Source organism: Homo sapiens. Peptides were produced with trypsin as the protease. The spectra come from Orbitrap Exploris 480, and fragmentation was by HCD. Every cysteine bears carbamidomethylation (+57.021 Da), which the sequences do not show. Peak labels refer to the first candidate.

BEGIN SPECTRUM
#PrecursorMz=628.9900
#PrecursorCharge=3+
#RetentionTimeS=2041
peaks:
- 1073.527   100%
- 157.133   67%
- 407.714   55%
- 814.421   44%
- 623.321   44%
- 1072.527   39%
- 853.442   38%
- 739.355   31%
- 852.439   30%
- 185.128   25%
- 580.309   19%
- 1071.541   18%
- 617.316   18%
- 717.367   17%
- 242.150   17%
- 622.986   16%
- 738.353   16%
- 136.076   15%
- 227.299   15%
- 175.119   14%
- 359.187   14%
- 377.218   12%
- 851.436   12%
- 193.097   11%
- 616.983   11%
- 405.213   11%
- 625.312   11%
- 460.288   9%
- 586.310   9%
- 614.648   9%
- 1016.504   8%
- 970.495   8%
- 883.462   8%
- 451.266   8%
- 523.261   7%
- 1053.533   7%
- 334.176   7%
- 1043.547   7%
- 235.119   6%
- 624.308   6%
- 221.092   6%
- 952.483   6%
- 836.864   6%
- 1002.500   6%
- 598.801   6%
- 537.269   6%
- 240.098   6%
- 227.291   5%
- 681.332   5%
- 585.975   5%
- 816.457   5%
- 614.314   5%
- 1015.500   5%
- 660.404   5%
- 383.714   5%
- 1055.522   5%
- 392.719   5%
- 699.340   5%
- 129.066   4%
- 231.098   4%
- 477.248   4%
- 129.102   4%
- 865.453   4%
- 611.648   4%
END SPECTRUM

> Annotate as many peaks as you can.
[(136.076, "Imm-Y"), (175.119, "y1+"), (235.119, "internal PH"), (240.098, "b2-H2O+"), (359.187, "y5++"), (407.714, "y6++"), (451.266, "y3+"), (477.248, "internal PHEL"), (537.269, "y9++"), (580.309, "y4+"), (585.975, "y15+++"), (586.310, "y15+++ isotope"), (622.986, "precursor-H2O+++"), (623.321, "precursor-NH3+++"), (681.332, "b6-H2O+"), (699.340, "b6+"), (717.367, "y5+"), (814.421, "y6+"), (865.453, "b8-H2O+"), (883.462, "b8+"), (952.483, "b9-H2O+"), (970.495, "b9+"), (1002.500, "y8+"), (1043.547, "a10+"), (1053.533, "b10-H2O+"), (1055.522, "y9-H2O+"), (1071.541, "b10+"), (1073.527, "y9+")]

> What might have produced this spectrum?
EQGLRDIASTPHELYR
Posterior probability: 99%
Probably mixed in: AIGYLNTGYQR, charge 2, m/z 628.32; its peaks: b2+ 185.128, b3+ 242.150, b4+ 405.213, y4+ 523.261, y5+ 624.308, y6+ 738.353, y7+ 851.436